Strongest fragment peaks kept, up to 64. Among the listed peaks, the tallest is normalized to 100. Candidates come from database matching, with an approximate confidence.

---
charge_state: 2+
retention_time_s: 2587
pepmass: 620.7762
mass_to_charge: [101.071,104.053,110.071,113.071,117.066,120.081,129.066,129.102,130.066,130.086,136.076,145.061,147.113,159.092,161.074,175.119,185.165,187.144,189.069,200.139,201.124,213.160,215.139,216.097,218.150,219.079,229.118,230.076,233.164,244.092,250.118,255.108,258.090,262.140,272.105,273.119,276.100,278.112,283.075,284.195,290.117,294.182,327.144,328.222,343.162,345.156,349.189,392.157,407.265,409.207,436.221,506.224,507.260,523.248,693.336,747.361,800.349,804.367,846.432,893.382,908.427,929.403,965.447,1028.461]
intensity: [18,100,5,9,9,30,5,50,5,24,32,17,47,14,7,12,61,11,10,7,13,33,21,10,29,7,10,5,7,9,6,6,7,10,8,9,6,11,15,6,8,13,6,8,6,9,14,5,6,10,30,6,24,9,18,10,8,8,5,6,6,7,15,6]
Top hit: SGMGSQWASMAK (confident, 99%)
Molecular formula: C51H81N15O17S2; Calculated mass: 1239.5376 Da; Precursor mass error: +0.2 ppm; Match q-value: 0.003; Cleavage: one end was not made by the enzyme; Residues whose order the peaks leave open: S1-G2, S5-Q6
Peaks accounted for: immonium M at 104.053, y1-18 at 129.102, y1 at 147.113, y4 at 436.221, y2 at 218.150, y1-17 at 130.086, y5 at 507.260, immonium Q at 101.071, y6 at 693.336, b2 at 145.061, y9 at 965.447, immonium W at 159.092, y3 at 349.189, y2-17 at 201.124, internal GM at 189.069, internal SQ at 216.097, internal WAS at 345.156, a2 at 117.066, internal GSQ at 273.119, internal ASM-18 at 272.105, internal ASM at 290.117, y7-17 at 804.367, internal GM-28 at 161.074, y2-18 at 200.139, b3-18 at 258.090, internal SM at 219.079, b3 at 276.100, internal WAS-18 at 327.144, internal GSQ-18 at 255.108, y8 at 908.427

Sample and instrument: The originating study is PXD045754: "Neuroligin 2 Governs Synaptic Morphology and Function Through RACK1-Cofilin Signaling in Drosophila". Sample organism: Drosophila melanogaster. Conditions of this sample: extract: affinity pull-down. Enzymatic digestion was performed using trypsin. The spectra come from Q Exactive, and fragmentation was by HCD.